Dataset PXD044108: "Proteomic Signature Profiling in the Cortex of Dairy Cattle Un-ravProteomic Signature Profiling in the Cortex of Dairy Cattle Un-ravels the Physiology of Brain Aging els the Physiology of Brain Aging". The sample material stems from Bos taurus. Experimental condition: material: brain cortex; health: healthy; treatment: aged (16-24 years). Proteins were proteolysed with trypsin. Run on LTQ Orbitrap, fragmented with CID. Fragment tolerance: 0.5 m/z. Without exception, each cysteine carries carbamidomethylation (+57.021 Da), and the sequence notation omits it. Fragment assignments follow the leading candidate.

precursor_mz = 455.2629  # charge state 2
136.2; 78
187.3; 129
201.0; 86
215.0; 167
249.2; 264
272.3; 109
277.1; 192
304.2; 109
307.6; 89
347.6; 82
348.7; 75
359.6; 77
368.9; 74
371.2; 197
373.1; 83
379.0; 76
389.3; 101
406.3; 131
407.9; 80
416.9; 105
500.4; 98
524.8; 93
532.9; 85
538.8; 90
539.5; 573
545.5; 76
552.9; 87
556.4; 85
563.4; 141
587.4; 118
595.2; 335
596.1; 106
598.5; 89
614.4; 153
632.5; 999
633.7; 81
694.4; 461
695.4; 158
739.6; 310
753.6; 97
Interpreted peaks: 272.3 y2 +PR, 539.5 y5 +PAV, 739.6 y7 +AE, 371.2 b4 or y3
Top hit: AVAEPAVPR
Match confidence: 0.90
Molecular formula: C40H68N12O12; Calculated mass: 908.5080 Da; Explained intensity: 18%; Protein's organism: Bos taurus; Precursor neutral mass: 908.511 Da; Order not shown by the fragments: A1-V2, A3-E4, P5-V7, P8-R9